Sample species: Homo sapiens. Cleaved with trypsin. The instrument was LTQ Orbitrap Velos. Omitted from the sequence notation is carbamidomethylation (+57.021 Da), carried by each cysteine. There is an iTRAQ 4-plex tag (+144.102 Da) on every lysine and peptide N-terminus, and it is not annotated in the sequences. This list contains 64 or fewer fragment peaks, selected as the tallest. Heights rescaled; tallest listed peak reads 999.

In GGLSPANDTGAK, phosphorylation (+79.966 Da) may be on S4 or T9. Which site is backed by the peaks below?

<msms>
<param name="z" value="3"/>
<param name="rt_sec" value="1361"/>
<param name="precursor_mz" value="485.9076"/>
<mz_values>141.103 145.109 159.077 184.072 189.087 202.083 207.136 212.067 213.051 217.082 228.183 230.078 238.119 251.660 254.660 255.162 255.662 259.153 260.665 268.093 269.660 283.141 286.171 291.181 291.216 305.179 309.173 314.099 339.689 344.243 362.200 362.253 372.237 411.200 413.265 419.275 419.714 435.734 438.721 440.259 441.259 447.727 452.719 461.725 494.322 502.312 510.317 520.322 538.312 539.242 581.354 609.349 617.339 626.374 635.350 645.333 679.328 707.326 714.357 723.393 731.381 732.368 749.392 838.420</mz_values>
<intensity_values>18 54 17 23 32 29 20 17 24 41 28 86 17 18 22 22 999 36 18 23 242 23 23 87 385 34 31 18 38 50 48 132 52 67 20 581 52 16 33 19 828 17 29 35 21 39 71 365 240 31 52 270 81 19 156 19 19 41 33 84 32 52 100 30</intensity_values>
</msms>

The site is S4, and the peptide is written GGLS[Phospho]PANDTGAK. When tested against y(4) at 520.322, y(5) at 635.350 and y(6) at 749.392, the placement at S4 holds and the placement at T9 does not.

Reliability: 99%
Annotated peaks:
| m/z | ion |
|---|---|
| 291.216 | y(1) |
| 362.253 | y(2) |
| 419.275 | y(3) |
| 520.322 | y(4) |
| 260.665 | y(4) 2+ |
| 635.350 | y(5) |
| 749.392 | y(6) |
| 259.153 | b(2) |
| 372.237 | b(3) |
| 707.326 | b(6) |
| 502.312 | y(4)-H2O |
| 251.660 | y(4)-H2O 2+ |
| 617.339 | y(5)-H2O |
| 309.173 | y(5)-H2O 2+ |
| 731.381 | y(6)-H2O |
| 732.368 | y(6)-NH3 |
| 441.259 | b(4)-H3PO4 |
| 538.312 | b(5)-H3PO4 |
| 609.349 | b(6)-H3PO4 |
| 723.393 | b(7)-H3PO4 |
| 838.420 | b(8)-H3PO4 |
| 344.243 | a(3) |
| 679.328 | a(6) |
| 159.077 | internal TG |
| 189.087 | internal DT-CO |
| 202.083 | internal ND-CO |
| 217.082 | internal DT |
| 230.078 | internal ND |
| 283.141 | internal PAN |
| 145.109 | cleaved tag |